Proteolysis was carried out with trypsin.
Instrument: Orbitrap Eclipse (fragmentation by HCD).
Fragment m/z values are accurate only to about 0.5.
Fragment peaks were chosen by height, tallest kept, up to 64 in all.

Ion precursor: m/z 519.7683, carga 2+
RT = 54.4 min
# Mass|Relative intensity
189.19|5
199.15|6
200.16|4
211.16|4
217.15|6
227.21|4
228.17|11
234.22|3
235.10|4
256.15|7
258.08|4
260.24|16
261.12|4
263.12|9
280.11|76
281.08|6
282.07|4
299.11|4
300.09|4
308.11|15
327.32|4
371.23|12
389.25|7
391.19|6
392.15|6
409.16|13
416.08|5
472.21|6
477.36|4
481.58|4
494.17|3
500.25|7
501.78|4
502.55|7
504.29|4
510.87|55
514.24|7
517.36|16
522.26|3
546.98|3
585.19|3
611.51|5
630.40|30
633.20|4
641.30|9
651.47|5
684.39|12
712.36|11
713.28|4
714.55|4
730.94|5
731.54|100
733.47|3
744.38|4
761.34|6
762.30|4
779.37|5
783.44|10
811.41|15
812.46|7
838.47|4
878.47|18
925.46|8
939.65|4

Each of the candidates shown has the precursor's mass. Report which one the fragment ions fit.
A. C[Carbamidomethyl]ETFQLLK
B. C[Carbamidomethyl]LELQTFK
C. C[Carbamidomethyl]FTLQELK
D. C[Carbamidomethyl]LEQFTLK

C. b and y ions matched in the spectrum: 5 for A, 1 for B, 10 for C and 3 for D.

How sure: very high
Peak annotations:
m/z 260.24: y2
m/z 389.25: y3
m/z 517.36: y4
m/z 630.40: y5
m/z 731.54: y6
m/z 878.47: y7
m/z 308.11: b2
m/z 409.16: b3
m/z 522.26: b4
m/z 779.37: b6
m/z 371.23: y3-H2O
m/z 500.25: y4-NH3
m/z 391.19: b3-H2O
m/z 504.29: b4-H2O
m/z 633.20: b5-NH3
m/z 761.34: b6-H2O
m/z 280.11: a2
m/z 510.87: precursor-H2O²⁺